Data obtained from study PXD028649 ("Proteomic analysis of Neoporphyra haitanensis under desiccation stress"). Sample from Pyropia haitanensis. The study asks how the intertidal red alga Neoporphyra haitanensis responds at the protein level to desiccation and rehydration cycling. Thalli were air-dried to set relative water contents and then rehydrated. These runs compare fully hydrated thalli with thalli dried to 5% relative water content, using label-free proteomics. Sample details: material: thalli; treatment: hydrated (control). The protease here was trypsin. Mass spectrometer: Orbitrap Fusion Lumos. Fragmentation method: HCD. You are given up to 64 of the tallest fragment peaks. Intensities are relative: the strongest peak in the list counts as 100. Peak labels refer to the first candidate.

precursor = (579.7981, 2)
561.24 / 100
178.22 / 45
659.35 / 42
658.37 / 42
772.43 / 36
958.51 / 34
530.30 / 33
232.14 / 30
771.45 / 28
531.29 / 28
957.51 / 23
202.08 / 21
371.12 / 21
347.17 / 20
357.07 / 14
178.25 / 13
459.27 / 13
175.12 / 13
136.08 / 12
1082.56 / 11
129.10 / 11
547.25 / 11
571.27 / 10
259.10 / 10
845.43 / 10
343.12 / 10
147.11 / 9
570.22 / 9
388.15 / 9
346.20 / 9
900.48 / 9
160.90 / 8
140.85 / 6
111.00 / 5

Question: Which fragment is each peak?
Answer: y1 at 175.12 | y2 at 232.14 | y4 at 459.27 | y5 at 530.30 | y6 at 658.37 | y7 at 771.45 | y8 at 900.48 | y9 at 957.51 | b2 at 202.08 | b3 at 259.10 | b4 at 388.15 | b4-NH3 at 371.12

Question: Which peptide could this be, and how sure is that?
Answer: SNGELQAINGR (confidence 99%)

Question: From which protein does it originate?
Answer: C-phycocyanin alpha chain (cpcA, Q1XDA9, Pyropia yezoensis), residues 20 to 30.

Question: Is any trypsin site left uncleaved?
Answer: None present.

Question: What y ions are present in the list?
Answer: y1, y2, y4, y5, y6, y7, y8 and y9.

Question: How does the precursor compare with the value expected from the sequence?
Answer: Error +2.4 ppm vs. calculated m/z 579.7967.